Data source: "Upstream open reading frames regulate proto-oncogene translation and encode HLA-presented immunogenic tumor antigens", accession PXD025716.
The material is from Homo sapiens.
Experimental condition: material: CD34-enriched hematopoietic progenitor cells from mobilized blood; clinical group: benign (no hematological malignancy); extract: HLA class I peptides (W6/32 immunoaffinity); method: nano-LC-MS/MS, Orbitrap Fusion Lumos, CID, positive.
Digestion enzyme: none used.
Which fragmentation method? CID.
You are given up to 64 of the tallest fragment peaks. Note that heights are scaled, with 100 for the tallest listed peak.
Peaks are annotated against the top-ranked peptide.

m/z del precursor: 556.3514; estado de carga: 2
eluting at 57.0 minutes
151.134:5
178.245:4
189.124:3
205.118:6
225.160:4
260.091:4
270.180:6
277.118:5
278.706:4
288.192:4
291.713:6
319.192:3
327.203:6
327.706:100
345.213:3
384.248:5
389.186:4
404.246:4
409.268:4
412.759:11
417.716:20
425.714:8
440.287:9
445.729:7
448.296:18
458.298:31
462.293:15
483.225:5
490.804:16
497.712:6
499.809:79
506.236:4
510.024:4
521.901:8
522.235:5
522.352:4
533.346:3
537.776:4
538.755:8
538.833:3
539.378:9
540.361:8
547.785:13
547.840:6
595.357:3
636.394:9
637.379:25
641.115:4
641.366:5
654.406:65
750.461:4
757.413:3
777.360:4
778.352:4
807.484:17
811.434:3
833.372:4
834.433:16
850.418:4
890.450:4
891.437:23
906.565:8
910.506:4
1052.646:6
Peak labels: 189.124 -> y2 +GL; 288.192 -> y3 +V; 345.213 -> y4 +G; 458.298 -> y5 +L; 539.378 -> b4; 654.406 -> b5 +D; 327.706 -> b5^2; 384.248 -> b6^2 +L; 412.759 -> b7^2 +G; 462.293 -> b8^2 +V; 490.804 -> b9^2 +G; 270.180 -> y3-H2O; 327.203 -> y4-H2O; 409.268 -> b3-NH3; 522.352 -> b4-NH3; 636.394 -> b5-H2O; 637.379 -> b5-NH3; 319.192 -> b5-NH3^2; 750.461 -> b6-NH3; 807.484 -> b7-NH3; 404.246 -> b7-NH3^2; 547.840 -> parent-NH3^2
Best match: RRLIDLGVGL
Posterior probability: 99%
Modifications: none; Precursor mass error: +0.8 ppm; Share of listed intensity explained: 50%; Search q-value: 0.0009; Protein match: Lysine-specific demethylase 5B (KDM5B, Q9UGL1); Protein positions: 939-948; Observed mass: 1110.688 Da; Order not shown by the fragments: R1-I4